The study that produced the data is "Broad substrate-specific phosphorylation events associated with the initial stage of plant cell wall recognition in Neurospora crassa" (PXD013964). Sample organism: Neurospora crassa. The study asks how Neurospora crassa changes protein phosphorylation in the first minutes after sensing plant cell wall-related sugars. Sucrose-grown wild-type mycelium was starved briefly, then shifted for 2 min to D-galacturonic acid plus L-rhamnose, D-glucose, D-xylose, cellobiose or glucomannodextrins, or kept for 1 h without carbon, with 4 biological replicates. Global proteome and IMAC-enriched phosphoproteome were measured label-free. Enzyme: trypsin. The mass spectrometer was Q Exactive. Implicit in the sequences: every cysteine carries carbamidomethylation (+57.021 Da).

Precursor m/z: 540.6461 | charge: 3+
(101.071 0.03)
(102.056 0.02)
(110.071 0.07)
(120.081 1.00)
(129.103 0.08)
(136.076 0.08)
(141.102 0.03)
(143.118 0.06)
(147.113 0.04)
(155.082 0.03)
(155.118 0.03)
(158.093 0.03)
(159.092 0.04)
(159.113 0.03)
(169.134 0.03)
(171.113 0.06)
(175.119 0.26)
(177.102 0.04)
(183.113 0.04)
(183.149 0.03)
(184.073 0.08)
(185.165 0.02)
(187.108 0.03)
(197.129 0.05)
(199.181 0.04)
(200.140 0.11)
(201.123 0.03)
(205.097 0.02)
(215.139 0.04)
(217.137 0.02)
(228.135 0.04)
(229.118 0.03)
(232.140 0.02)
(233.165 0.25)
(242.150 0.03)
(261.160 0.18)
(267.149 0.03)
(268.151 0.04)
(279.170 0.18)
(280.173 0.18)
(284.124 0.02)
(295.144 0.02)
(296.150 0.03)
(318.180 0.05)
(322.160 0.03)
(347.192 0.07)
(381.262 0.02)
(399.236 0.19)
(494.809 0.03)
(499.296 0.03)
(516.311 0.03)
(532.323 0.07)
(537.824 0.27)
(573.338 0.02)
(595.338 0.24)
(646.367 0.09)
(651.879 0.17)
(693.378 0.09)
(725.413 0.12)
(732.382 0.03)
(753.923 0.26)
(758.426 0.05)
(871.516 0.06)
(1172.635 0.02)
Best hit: LGFLDSVLSRPFLR
Posterior probability: 0.99
Next best: none
Modified residues: none
Cleavages seen: 7 of 13
From protein: High affinity sulfate transporter 1 (NCU09642, V5IMX9)
Residues: 312-325
Measured neutral mass: 1618.916 Da
Order not shown by the fragments: S6-R10, P11-L13
Peaks accounted for: 175.119 [y1+], 532.323 [y4+], 537.824 [y9++], 595.338 [y10++], 651.879 [y11++], 725.413 [y12++], 753.923 [y13++], 171.113 [b2+], 318.180 [b3+], 158.093 [y1-NH3+], 758.426 [y6-NH3+], 871.516 [y7-NH3+], 1172.635 [y10-NH3+], 143.118 [a2+], 159.113 [internal SV-CO], 177.102 [internal GF-CO], 183.113 [internal LS-H2O], 187.108 [internal SV], 201.123 [internal LS], 205.097 [internal GF], 229.118 [internal LD], 233.165 [internal FL-CO], 261.160 [internal FL], 120.081 [F immonium]